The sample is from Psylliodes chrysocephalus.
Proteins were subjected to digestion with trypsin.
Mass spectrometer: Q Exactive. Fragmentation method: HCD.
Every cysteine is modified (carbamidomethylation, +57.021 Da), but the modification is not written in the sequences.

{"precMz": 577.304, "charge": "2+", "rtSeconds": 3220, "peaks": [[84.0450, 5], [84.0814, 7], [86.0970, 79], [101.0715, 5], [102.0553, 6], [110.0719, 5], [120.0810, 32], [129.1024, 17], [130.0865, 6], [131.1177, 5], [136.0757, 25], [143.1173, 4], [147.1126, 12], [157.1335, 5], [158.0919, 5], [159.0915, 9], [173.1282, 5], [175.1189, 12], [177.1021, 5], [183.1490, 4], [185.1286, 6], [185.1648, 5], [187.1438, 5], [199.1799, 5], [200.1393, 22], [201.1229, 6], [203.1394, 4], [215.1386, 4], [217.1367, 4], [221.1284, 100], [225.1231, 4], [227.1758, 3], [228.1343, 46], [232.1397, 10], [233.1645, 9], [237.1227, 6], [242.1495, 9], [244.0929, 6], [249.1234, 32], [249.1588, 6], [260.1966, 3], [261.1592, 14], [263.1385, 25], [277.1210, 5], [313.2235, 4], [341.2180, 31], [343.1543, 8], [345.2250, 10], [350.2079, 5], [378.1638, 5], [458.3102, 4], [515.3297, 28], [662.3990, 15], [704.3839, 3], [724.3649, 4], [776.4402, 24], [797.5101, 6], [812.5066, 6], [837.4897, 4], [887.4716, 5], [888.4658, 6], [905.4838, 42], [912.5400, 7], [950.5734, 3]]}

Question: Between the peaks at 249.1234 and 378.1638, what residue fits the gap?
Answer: Observed difference: 129.0404. Matching residue: glutamate (E). Residue mass: 129.0426.

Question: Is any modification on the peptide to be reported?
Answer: None.

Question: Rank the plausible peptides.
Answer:
* TFENFGLLGR (prob. 99%)

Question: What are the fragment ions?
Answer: 84.05 E-H2O immonium, 86.10 L/I immonium, 102.06 E immonium, 120.08 F immonium, 158.09 y1-NH3, 175.12 y1, 199.18 internal LL-CO, 221.13 a2, 227.18 internal LL, 232.14 y2, 244.09 internal EN, 249.12 b2, 341.22 internal GLLG, 345.23 y3, 378.16 b3, 458.31 y4, 515.33 y5, 662.40 y6, 776.44 y7, 887.47 y8-H2O, 888.47 y8-NH3, 905.48 y8